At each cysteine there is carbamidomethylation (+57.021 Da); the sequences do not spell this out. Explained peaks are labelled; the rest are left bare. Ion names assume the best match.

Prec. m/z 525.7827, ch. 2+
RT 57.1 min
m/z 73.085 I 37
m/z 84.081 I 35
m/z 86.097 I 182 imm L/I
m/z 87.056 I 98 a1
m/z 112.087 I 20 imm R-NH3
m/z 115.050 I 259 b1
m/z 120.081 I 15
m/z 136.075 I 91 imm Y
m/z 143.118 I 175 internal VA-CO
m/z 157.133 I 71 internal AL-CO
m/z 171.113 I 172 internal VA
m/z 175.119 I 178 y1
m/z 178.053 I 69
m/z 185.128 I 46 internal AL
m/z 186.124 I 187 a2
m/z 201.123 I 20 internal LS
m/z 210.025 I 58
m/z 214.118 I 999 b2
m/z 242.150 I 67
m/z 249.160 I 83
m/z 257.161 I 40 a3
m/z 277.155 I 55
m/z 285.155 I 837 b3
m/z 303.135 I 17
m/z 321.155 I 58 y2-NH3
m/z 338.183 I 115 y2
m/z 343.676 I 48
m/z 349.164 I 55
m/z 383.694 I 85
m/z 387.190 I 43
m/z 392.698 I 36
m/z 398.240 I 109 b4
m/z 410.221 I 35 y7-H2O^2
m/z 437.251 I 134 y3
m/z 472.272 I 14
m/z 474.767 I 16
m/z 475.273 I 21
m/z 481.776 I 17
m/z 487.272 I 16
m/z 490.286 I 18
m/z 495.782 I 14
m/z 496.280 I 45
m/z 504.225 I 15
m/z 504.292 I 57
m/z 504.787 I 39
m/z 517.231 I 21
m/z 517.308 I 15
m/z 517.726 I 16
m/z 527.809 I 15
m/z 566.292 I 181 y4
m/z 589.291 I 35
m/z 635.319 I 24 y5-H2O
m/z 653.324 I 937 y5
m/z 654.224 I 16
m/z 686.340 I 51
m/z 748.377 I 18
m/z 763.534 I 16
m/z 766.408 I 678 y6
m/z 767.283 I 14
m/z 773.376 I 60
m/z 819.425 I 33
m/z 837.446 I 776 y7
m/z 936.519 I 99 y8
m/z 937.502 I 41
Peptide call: (+43.01)-AVALSEVYR [good, 85%]
Mods: carbamylation on the N-terminus | Elemental formula: C46H75N13O15 | Theoretical neutral mass: 1049.5506 Da | Error: +0.3 ppm | Bond coverage: 8 of 8 | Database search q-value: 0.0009 | From protein: Phycobilisome 32.1 kDa linker polypeptide, phycocyanin-associated, rod 2 (cpcC2, P73204) | Residues: 75-83 | Species: Synechocystis sp. | Precursor neutral mass: 1049.551 Da

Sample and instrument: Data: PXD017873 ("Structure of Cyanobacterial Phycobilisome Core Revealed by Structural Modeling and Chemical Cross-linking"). Organism(s): Synechocystis sp. PCC 6803 substr. GT-S. The study aims to model the structure of the cyanobacterial phycobilisome core and its coupling to the photosystems. Isolated phycobilisome core preparations were cross-linked with an isotope-coded cross-linker, and the cross-links were identified by mass spectrometry. The cross-link restraints were combined with homology modeling. Experimental condition: treatment: BS3 chemical cross-linking. The sample was digested using trypsin. The mass spectrometer used for acquisition was Q Exactive HF.